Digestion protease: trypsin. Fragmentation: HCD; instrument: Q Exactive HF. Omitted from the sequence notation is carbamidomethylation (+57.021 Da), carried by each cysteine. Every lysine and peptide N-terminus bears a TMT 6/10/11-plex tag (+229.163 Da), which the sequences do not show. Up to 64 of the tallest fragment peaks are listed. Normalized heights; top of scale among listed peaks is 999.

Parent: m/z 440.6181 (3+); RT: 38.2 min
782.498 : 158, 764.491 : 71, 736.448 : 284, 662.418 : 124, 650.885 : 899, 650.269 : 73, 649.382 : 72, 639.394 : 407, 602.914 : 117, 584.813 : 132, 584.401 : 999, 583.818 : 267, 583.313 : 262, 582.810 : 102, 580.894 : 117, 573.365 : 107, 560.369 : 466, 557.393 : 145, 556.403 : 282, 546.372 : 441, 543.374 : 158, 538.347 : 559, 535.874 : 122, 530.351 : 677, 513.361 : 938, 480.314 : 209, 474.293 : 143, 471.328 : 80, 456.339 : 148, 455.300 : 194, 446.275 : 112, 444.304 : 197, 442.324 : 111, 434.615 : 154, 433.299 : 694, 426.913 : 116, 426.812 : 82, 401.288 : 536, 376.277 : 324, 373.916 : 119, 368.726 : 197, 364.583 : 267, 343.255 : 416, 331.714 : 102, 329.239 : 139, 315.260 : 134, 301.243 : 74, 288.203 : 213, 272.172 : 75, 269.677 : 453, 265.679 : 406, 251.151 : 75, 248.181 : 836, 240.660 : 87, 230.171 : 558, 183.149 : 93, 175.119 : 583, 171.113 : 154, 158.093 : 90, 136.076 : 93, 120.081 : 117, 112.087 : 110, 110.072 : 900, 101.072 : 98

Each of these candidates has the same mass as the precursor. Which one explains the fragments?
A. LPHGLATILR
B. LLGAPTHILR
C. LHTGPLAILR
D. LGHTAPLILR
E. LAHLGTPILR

B.

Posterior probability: 0.99
Annotation:
m/z 110.072: immonium H
m/z 112.087: immonium R-NH3
m/z 158.093: y1-NH3
m/z 171.113: int LG
m/z 175.119: y1
m/z 230.171: whole tag
m/z 251.151: int HI
m/z 269.677: y4^2
m/z 288.203: y2
m/z 315.260: a1
m/z 343.255: b1
m/z 368.726: y6^2
m/z 401.288: y3
m/z 434.615: p-H2O^3
m/z 456.339: b2
m/z 513.361: b3
m/z 538.347: y4
m/z 556.403: a4
m/z 573.365: b9^2
m/z 584.401: b4
m/z 639.394: y5
m/z 736.448: y6
m/z 764.491: b6-H2O
m/z 782.498: b6